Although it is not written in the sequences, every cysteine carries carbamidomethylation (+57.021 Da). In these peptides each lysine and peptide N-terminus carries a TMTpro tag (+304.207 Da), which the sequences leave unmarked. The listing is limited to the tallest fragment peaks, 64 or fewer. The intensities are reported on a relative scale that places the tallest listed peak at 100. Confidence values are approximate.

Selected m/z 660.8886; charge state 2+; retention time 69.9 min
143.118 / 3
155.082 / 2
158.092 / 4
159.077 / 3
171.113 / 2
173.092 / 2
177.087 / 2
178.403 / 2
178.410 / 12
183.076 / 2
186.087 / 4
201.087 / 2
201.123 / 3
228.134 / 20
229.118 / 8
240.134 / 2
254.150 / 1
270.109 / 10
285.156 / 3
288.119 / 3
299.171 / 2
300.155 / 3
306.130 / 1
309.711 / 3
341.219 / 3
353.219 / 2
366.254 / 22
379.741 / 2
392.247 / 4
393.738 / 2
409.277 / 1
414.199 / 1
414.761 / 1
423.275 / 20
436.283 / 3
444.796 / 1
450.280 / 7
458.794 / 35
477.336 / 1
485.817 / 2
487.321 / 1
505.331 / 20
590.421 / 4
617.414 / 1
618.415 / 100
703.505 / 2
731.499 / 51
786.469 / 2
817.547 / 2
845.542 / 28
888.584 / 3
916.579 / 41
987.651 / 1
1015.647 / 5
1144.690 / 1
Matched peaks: 143.118: int AV-CO | 158.092: int NA-CO | 159.077: y2-H2O | 171.113: int AV | 173.092: int EA-CO | 177.087: y2 | 183.076: int EA-H2O | 186.087: int NA | 201.087: int EA | 201.123: int VE-CO | 228.134: int IN | 229.118: int VE | 285.156: int NAV | 288.119: y3-H2O | 299.171: int INA | 300.155: int AVE | 306.130: y3 | 341.219: int LIN | 392.247: b1 | 414.199: int NAVE | 477.336: a2 | 487.321: b2-H2O | 505.331: b2 | 590.421: a3 | 618.415: b3 | 703.505: a4 | 731.499: b4 | 817.547: a5 | 845.542: b5 | 888.584: a6 | 916.579: b6 | 987.651: a7 | 1015.647: b7 | 1144.690: b8
Top candidate: SLLINAVEAS (99%)
Modifications: only the fixed ones
Molecular formula: C52[13C]7H102N12[15N]2O19
Explained intensity: 72%
Backbone bonds with an ion: 8 of 9
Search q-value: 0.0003
Observed mass: 1319.763 Da
Peptide ends: one end was not made by the enzyme

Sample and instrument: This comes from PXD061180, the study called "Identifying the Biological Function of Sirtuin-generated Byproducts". The sample is from Homo sapiens. Sample details: strain: HCT116; material: cell lysate; extract: soluble fraction after 48-58 °C heat gradient; multiplexed treatments: water control, O-acetyl-ADP-ribose, ADP-ribose, nicotinamide, NAD, AMP (1 mM each). The digesting enzyme was trypsin. Instrument used: Orbitrap Fusion Lumos. Fragmentation used: HCD.